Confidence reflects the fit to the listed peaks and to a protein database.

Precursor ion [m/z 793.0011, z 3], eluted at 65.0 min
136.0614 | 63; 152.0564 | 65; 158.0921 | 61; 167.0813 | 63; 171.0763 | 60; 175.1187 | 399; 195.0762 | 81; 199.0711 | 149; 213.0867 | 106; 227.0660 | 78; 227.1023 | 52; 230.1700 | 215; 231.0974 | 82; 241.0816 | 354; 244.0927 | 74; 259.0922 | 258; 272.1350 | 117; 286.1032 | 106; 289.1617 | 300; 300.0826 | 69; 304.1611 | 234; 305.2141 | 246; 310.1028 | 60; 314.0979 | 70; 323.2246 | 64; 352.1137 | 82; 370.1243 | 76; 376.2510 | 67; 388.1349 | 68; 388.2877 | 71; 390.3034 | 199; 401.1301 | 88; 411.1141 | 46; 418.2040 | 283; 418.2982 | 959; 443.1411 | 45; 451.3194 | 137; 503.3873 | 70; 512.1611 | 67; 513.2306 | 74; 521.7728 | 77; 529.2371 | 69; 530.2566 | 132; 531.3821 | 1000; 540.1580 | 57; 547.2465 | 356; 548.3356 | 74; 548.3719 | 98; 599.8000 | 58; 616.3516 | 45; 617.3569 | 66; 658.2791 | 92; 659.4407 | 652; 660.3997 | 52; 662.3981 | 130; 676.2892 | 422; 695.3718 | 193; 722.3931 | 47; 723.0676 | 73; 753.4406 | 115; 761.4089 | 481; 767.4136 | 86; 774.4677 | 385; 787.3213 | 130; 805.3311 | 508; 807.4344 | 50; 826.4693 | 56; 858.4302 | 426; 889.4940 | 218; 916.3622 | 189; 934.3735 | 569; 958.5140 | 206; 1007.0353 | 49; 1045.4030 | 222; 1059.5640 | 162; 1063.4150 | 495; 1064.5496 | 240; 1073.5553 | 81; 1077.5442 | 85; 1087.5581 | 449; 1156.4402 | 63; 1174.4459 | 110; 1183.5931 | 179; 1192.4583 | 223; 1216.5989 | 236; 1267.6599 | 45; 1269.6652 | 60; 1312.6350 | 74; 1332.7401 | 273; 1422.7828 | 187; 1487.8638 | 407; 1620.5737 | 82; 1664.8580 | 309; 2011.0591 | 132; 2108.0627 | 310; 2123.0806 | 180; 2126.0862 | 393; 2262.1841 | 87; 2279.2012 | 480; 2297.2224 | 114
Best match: (tmtpro)-LIQDDS(ph)EEEEEEEENR
ID confidence: confident, 99%
Precursor mass error: +0.0 ppm; Intensity explained: 55%; Bonds covered: 14 of 15; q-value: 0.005; Source protein: ATP-binding cassette sub-family F member 1 (Abcf1, Q6P542); Residues: 133-148; Taxon: Mus musculus; Observed mass: 2375.981 Da; Residues the ladder does not order: S6-E7
Explained peaks: y1 (175.1187), y2 (289.1617), y3 (418.2040), y4 (547.2465), y5 (676.2892), y6 (805.3311), y7 (934.3735), y8 (1063.4150), y9 (1192.4583), b1 (418.2982), b2 (531.3821), b3 (659.4407), b4 (774.4677), b5 (889.4940), y1-NH3 (158.0921), y2-NH3 (272.1350), y4-H2O (529.2371), y5-H2O (658.2791), y7-H2O (916.3622), y8-H2O (1045.4030), y9-H2O (1174.4459), y13-H3PO4 (1620.5737), b6-H3PO4 (958.5140), b7-H3PO4 (1087.5581), b8-H3PO4 (1216.5989), a1 (390.3034), a2 (503.3873), precursor-NH3+++ (787.3213), internal EE-CO (231.0974), internal EE-H2O (241.0816), internal QD (244.0927), internal EE (259.0922), internal EEE-H2O (370.1243), internal EEE (388.1349), tag ion (305.2141)

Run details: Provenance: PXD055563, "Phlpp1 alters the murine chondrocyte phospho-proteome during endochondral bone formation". The sample comes from Mus musculus. Experimental condition: material: chondrocytes; extract: phosphopeptide enriched (Fe-NTA); fraction: 05. Digestion protease: trypsin. The mass spectrometer was Orbitrap Fusion Lumos.